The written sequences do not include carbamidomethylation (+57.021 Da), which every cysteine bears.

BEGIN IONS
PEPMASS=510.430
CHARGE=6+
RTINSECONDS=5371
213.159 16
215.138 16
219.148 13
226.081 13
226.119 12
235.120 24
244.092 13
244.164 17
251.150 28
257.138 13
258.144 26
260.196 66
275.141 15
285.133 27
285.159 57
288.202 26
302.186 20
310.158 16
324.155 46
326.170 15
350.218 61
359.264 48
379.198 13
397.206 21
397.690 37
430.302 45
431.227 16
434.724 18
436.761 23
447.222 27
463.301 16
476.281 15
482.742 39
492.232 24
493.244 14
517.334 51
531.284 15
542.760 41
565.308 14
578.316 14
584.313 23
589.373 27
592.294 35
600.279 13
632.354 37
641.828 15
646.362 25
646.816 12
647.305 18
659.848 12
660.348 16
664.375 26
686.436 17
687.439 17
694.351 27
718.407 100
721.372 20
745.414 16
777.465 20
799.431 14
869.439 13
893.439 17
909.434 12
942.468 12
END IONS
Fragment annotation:
- 584.31: y5
- 721.37: y6 +H
- 434.72: y7^2+ +F
- 492.23: y8^2+ +D
- 542.76: y9^2+ +T
- 592.29: y10^2+ +V
- 641.83: y11^2+ +V
- 285.13: b2 +HF
- 647.31: b6
- 324.16: b6^2+
- 397.69: b7^2+ +F
- 893.44: b8 +V
- 447.22: b8^2+
- 482.74: b9^2+ +A
- 257.14: a2
- 226.12: internal-AGP
Top hit: HFAGPHFVAVNNKNEIVVTDFHNHSVK
Posterior probability: 0.90
Monoisotopic mass: 3056.5369 Da
Explained intensity: 26%
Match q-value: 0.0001
Precursor neutral mass: 3056.536 Da
Residues whose order the peaks leave open: H1-F2, A3-H6, V10-I16, N23-K27

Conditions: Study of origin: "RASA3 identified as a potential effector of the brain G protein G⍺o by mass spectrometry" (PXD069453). Material from Mus musculus was analysed. Sample details: material: whole brain lysate immunoprecipitate; treatment: control IgG IP; extract: gel plug in-gel tryptic digest. For digestion, trypsin was used. Instrument: Q Exactive Plus (fragmentation by HCD).